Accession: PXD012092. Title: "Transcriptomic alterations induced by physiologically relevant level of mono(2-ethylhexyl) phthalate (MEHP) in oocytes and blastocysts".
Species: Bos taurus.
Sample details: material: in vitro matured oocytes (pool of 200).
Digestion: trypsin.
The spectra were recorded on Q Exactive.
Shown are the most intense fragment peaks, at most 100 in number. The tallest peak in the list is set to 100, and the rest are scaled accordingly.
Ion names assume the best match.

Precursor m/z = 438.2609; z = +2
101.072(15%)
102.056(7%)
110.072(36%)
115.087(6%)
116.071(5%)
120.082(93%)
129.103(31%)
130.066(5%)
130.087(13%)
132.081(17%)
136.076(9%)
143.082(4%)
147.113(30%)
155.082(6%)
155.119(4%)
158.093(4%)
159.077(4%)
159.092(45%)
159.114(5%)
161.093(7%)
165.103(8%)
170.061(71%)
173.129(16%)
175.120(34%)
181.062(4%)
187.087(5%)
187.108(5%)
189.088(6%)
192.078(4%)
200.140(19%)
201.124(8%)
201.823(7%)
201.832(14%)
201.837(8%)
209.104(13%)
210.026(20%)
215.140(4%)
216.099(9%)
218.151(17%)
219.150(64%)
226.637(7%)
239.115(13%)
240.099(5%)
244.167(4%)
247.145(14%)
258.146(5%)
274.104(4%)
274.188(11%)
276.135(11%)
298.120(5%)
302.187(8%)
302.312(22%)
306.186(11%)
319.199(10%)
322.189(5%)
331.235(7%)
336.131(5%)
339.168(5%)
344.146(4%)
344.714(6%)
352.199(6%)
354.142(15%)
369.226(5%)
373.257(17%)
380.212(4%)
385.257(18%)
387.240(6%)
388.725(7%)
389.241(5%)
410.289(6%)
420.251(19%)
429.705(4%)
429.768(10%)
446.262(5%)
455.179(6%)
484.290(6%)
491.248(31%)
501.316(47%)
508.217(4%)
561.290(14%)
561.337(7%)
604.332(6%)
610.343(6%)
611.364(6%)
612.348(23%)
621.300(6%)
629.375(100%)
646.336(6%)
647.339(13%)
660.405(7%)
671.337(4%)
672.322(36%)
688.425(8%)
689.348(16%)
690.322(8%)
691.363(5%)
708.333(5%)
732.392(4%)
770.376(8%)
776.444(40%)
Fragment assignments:
mz,ion
175.120,y1 +R
274.188,y2 +V
373.257,y3 +V
501.316,y4 +Q
629.375,y5 +Q
776.444,y6 +F
388.725,y6^2
247.145,b2 +VF
158.093,y1-17
484.290,y4-17
612.348,y5-17
380.212,y6-17^2
219.150,a2
101.072,imm. Q
120.082,imm. F
Ranked matches:
1) VFQQVVR (prob. 0.99)
Modified residues: none | Error: +5.4 ppm | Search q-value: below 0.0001 | Source protein: Plasminogen activator inhibitor 1 (SERPINE1, P13909) | Location: 42-48 | Observed mass: 874.507 Da | Stretches of unproven order: none